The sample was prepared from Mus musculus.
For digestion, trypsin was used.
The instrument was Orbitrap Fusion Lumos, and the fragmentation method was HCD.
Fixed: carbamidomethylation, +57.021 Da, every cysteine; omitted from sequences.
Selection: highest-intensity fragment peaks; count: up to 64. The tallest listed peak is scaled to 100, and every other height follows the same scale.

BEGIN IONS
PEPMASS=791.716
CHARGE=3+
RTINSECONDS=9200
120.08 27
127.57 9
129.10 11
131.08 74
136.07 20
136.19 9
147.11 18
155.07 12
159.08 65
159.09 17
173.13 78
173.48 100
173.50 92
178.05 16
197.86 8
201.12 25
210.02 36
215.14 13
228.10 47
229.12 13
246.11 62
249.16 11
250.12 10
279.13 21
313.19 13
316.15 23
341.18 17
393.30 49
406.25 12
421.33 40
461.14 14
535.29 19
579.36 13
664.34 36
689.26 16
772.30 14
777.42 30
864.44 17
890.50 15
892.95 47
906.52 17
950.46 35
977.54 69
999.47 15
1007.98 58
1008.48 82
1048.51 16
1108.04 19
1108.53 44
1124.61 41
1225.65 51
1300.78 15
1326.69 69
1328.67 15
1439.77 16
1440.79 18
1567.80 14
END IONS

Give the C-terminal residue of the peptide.
K, that is, lysine.

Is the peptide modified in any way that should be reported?
Yes, the peptide is modified: deamidation on N6.

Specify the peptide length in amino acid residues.
22 residues.

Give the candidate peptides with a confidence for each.
SASLDN[Deamidated]GGCALTTFSILEEMKK - 0.99

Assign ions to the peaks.
immonium F at 120.08, y1-H2O at 129.10, a2 at 131.08, y1 at 147.11, b2 at 159.08, int SL-CO at 173.13, int SL at 201.12, int LT at 215.14, b3-H2O at 228.10, int LD at 229.12, b3 at 246.11, int SLD at 316.15, b4-H2O at 341.18, y3 at 406.25, y4 at 535.29, y5 at 664.34, y6 at 777.42, y15²⁺ at 864.44, y7 at 890.50, y16²⁺ at 892.95, y17²⁺ at 950.46, y8 at 977.54, y18-NH3²⁺ at 999.47, y18²⁺ at 1007.98, y18²⁺ 13C at 1008.48, y20²⁺ at 1108.04, y20²⁺ 13C at 1108.53, y9 at 1124.61, y10 at 1225.65, y11 at 1326.69, y12 at 1439.77

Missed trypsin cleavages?
Yes, 1; the enzyme did not cut after K21.

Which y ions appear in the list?
y1, y3, y4, y5, y6, y7, y8, y9, y10, y11, y12, y15, y16, y17, y18 and y20.